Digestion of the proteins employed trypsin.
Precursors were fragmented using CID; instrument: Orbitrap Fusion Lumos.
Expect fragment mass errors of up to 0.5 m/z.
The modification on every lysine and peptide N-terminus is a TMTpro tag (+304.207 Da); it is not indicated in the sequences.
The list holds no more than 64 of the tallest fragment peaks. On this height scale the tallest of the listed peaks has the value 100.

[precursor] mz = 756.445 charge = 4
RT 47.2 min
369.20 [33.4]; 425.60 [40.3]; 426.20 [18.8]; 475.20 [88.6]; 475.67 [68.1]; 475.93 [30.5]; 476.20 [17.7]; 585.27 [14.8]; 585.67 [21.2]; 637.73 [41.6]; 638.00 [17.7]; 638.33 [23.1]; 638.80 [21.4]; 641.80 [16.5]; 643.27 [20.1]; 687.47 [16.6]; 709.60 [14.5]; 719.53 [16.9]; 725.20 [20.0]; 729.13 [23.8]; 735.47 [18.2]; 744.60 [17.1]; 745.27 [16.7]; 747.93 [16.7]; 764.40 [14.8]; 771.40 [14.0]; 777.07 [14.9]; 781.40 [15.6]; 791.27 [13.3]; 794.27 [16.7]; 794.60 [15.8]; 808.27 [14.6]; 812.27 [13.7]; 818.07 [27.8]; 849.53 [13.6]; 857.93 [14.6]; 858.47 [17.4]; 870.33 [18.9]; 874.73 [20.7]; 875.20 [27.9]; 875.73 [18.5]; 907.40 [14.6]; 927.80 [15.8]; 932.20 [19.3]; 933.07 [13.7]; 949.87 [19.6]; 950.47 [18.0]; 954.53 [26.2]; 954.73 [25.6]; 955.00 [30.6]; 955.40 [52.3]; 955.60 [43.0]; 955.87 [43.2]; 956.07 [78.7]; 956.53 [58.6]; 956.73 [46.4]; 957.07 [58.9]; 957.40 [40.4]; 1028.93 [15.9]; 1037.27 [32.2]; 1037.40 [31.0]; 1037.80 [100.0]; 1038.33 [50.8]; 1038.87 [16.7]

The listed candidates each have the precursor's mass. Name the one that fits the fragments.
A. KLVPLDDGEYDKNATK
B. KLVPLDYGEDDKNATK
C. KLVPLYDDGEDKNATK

B, which is KLVPLDYGEDDKNATK. Matched b and y ions per candidate: 14 for A, 17 for B and 15 for C.

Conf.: very strong, 98%
Fragment annotation: 875.20 = y10^2 | 1037.80 = y13^2 | 949.87 = b3 | 475.67 = b3^2 | 638.00 = b6^2 | 747.93 = b8^2 | 870.33 = b10^2 | 927.80 = b11^2 | 709.60 = a1 | 369.20 = b1^2 or y4^2